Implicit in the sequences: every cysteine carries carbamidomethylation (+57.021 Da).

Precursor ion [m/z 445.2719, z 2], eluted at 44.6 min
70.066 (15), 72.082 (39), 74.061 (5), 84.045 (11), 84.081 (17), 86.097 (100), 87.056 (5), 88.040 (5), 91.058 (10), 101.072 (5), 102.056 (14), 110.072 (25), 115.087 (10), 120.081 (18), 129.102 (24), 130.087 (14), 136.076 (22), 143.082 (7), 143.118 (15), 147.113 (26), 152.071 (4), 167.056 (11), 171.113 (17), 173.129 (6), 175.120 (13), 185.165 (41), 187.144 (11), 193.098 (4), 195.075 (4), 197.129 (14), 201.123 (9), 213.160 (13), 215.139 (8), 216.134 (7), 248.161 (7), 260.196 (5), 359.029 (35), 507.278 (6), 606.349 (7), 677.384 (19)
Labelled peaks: 147.113: y_1, 248.161: y_2, 507.278: y_5, 606.349: y_6, 171.113: b_2, 129.102: y_1-H2O, 130.087: y_1-NH3, 143.118: a_2, 72.082: immonium V, 74.061: immonium T, 84.081: immonium K-NH3, 86.097: immonium L/I
Peptide candidates:
- VALVTASTK (0.90)
Modified residues: none
Molecular formula: C39H72N10O13
Calculated mass: 888.5280 Da
Mass error: +1.4 ppm
Explained intensity: 44%
Protein: DeHydrogenases, Short chain (dhs-13, O16619)
Residues: 13-21
Neutral mass: 888.529 Da
Residues whose order the peaks leave open: V1-A2, T5-S7

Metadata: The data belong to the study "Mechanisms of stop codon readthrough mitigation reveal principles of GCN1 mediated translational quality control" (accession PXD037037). The study covers Caenorhabditis elegans and Homo sapiens. Proteins were digested with trypsin. MS/MS on Q Exactive HF, fragmentation by HCD.